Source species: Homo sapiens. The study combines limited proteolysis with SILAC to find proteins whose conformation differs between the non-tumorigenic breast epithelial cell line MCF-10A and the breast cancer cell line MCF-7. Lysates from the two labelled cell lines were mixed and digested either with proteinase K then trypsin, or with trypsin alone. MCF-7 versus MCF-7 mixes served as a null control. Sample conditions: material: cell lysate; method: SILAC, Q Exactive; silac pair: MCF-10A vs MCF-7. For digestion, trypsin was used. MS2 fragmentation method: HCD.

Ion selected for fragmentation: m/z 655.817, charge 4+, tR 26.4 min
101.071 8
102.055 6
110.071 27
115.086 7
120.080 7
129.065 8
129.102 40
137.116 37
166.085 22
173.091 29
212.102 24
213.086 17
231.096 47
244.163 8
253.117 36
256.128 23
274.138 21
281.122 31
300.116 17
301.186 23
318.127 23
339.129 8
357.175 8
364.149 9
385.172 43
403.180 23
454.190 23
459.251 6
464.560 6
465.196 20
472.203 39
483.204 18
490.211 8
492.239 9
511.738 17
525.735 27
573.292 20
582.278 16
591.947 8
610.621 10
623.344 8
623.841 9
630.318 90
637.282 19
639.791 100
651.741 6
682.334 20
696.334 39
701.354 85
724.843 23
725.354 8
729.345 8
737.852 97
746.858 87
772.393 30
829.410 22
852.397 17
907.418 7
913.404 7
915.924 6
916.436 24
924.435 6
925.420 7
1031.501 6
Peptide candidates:
1) SRSHTSEGAHLDITPNSGAAGNSAGPK via the M+1 peak - 90%
PTMs: none
Elemental formula: C106H171N37O41
Explained intensity: 58%
Source protein: Protein NDRG1 (NDRG1, Q92597)
Taxon: Homo sapiens
Peaks accounted for: {"int GA-28": 101.07, "imm. E": 102.06, "imm. H": 110.07, "int GA": 129.07, "y_1-18": 129.10, "int PN": 212.10, "y_2": 244.16, "int TSE-18": 300.12, "y_3": 301.19, "int TSE": 318.13, "y_5": 459.25, "b_13(3+)": 464.56, "b_10(2+)": 525.74, "y_6": 573.29, "b_11(2+)": 582.28, "y_7": 630.32, "b_12(2+)": 639.79, "b_13(2+)": 696.33, "y_8": 701.35, "b_14-18(2+)": 737.85, "b_14(2+)": 746.86, "y_9": 772.39, "y_10": 829.41, "b_16(2+)": 852.40, "b_9": 913.40, "b_18-17(2+)": 915.92, "y_11": 916.44, "b_18(2+)": 924.44}